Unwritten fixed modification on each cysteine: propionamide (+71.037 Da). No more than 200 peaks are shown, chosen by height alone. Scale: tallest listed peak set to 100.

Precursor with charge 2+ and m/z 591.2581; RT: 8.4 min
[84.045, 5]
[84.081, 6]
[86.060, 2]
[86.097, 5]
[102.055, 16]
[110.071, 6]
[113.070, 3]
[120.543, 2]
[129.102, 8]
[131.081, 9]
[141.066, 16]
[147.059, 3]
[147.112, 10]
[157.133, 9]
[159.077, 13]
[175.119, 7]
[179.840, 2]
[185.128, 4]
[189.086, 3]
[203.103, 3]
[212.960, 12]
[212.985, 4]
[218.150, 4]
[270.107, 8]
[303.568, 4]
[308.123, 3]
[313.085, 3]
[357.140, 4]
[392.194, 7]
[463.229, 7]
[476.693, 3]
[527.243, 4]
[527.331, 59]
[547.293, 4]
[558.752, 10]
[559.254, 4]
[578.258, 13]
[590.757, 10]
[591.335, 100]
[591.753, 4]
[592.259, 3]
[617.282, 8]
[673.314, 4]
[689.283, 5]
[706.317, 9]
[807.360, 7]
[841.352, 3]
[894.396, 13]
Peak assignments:
84.045	imm E-H2O
84.081	imm K-NH3
102.055	imm E
129.102	y(1)-H2O
131.081	a(2)
141.066	b(2)-H2O
147.112	y(1)
159.077	b(2)
218.150	y(2)
270.107	b(3)-H2O
357.140	b(4)-H2O
392.194	y(3)
463.229	y(4)
578.258	y(5)
689.283	y(6)-NH3
706.317	y(6)
807.360	y(7)
894.396	y(8)
Candidate: GTESTQDACAK
ID confidence: almost certain
Modified residues: only the fixed ones
Elemental formula: C45H76N14O21S
Monoisotopic mass: 1180.5030 Da
Precursor mass error: -1.2 ppm
Explained intensity: 36%
Cleavages seen: 9 of 10
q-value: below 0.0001
Measured neutral mass: 1180.502 Da

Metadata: Sample from Bos taurus. Sample details: strain: German Holstein; material: kidney cortex and medulla; medium: total mixed ration, 15% crude protein. The digest was prepared with trypsin. Measured on Q Exactive HF.